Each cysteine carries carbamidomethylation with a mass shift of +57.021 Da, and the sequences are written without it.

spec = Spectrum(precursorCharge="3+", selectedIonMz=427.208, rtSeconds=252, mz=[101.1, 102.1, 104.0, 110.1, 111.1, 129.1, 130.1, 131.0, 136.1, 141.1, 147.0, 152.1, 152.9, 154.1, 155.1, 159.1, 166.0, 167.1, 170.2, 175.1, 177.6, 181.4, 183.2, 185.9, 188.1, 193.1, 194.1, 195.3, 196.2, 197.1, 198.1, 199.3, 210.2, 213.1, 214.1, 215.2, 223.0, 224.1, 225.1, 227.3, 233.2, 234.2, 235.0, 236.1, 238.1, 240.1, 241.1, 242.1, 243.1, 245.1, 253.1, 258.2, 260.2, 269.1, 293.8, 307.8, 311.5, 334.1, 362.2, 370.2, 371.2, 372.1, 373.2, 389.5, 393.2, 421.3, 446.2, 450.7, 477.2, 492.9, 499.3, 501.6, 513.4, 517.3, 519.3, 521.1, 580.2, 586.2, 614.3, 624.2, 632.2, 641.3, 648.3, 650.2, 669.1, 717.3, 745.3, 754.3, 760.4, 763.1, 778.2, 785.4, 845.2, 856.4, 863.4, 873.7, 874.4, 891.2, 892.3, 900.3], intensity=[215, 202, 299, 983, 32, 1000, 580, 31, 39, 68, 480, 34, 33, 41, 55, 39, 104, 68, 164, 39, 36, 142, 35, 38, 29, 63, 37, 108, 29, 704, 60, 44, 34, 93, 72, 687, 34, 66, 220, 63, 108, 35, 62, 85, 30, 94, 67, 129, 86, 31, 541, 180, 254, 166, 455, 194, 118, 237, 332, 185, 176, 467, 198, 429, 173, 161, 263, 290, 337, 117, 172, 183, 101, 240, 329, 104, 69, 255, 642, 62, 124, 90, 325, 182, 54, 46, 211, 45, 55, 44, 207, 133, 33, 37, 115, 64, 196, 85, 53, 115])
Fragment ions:
y1 +K 147.0
y2 +L 260.2
y4 +EQ 517.3
y5 +M 648.3
y6 +H 785.4
y6^2 393.2
y7 +D 900.3
y7^2 450.7
y8^2 +H 519.3
b5 632.2
y1-18 129.1
y2-18 242.1
y3-18 370.2
y4-18 499.3
b2-18 225.1
b3-18 362.2
b4-18 477.2
b5-18^2 307.8
b6-18 745.3
a2 215.2
precursor-18^3 421.3
imm M 104.0
imm H 110.1
Rank 1: EIHDHMEQLK
Match confidence: 0.99
Competing matches: none found
Modifications: none
Elemental formula: C54H86N16O18S
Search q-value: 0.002
Neutral mass: 1278.602 Da
Residues the ladder does not order: E1-I2, E7-Q8

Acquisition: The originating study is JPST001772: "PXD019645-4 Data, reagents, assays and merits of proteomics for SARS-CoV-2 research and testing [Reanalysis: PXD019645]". Enzyme used for proteolysis: trypsin. Run on Orbitrap Fusion Lumos. Fragment m/z values are accurate only to about 0.5.